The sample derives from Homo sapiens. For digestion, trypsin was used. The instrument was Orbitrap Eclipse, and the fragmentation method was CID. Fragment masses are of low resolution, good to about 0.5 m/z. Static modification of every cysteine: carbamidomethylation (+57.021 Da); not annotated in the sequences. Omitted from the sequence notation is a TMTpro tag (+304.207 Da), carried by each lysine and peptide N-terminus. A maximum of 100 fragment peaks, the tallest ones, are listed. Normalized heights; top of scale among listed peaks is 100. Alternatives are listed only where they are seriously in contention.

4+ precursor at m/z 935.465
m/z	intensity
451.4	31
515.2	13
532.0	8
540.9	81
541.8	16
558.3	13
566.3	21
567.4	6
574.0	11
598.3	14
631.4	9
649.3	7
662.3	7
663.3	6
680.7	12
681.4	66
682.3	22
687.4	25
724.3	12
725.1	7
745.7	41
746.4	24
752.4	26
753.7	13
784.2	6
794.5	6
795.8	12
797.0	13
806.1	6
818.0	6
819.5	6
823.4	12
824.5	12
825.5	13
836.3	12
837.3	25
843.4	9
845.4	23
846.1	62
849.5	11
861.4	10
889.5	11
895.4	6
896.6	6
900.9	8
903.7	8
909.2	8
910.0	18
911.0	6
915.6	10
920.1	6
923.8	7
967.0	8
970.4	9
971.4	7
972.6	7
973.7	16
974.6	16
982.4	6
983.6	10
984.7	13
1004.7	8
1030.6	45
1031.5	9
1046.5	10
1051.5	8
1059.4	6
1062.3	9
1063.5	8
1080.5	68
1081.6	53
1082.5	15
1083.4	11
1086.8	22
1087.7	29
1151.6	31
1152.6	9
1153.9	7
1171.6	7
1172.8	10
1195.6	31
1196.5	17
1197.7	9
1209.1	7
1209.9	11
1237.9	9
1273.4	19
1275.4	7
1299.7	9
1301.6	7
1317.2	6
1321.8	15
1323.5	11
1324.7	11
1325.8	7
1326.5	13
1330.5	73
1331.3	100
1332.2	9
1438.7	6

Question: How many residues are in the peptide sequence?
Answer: 29 amino acid residues.

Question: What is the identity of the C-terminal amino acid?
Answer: K = lysine.

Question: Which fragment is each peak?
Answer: y1 at 451.4, y2 at 566.3, y3 at 681.4, y4 at 752.4, y5 at 823.4, y6 at 983.6, y7 at 1080.5, y7^2 at 540.9, y8 at 1195.6, y8^2 at 598.3, y10 at 1323.5, y11 at 1438.7, b8^2 at 574.0, b9^2 at 631.4, b11^2 at 745.7, b13^2 at 845.4, b14^2 at 910.0, b15^2 at 973.7, b17^2 at 1086.8, b22^2 at 1330.5, y7-NH3 at 1063.5, a5 at 819.5, y2 13C at 567.4, y3 13C at 682.3, y7 13C at 1081.6, y8 13C at 1196.5

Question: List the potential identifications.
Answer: LRDSANANDVETVQQLLEDGADPCAADDK, probability 0.99

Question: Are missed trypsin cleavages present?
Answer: 1, on the C-terminal side of R2.